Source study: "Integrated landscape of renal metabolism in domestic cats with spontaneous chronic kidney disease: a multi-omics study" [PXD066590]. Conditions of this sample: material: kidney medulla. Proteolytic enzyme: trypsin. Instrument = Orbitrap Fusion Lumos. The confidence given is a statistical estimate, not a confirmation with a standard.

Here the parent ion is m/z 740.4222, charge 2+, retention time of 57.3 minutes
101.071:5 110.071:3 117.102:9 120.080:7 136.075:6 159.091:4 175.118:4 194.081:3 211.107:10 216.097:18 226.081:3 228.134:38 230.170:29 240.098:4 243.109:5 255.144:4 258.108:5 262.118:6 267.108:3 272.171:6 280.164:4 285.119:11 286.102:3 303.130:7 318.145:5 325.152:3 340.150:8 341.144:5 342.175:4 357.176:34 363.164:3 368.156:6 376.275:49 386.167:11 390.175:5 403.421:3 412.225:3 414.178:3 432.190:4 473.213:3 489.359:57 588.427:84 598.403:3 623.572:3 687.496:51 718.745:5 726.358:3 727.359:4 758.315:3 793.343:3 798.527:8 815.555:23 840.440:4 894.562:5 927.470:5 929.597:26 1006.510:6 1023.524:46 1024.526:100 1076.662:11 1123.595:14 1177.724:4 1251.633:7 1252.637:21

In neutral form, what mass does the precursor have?
1478.830 Da, the result of (m/z minus 1.00728) times 2.

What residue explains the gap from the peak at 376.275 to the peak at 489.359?
The spacing comes out at 113.084. That corresponds to leucine or isoleucine (L/I), residue mass 113.084.

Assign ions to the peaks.
376.275 y(1) +K(tmt), 489.359 y(2) +L, 588.427 y(3) +V, 687.496 y(4) +V, 815.555 y(5) +Q, 929.597 y(6) +N, 1076.662 y(7) +F, 1177.724 y(8) +T, 216.097 b(2) +TN, 303.130 b(3) +S, 793.343 b(7), 798.527 y(5)-NH3, 285.119 b(3)-H2O, 286.102 b(3)-NH3, 386.167 b(4)-H2O, 228.134 int. QV, 243.109 int. NQ, 262.118 int. FN, 342.175 int. NQV, 363.164 int. TFN, 390.175 int. FNQ, 101.071 imm. Q, 120.080 imm. F, 230.170 intact tag

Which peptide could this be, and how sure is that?
TNSTFNQVVLK(tmt)
Probability: 99%

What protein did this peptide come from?
Large ribosomal subunit protein uL15/eL18 domain-containing protein (A0ABI7YWC3), residues 39 to 49 (other genes whose proteins hold it: 3).

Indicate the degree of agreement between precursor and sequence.
Expected m/z 740.4221; deviation +0.2 ppm.

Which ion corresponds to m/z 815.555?
You are looking at y(5) at m/z 815.555, which corresponds to the last 5 residues (QVVLK), charge 1+.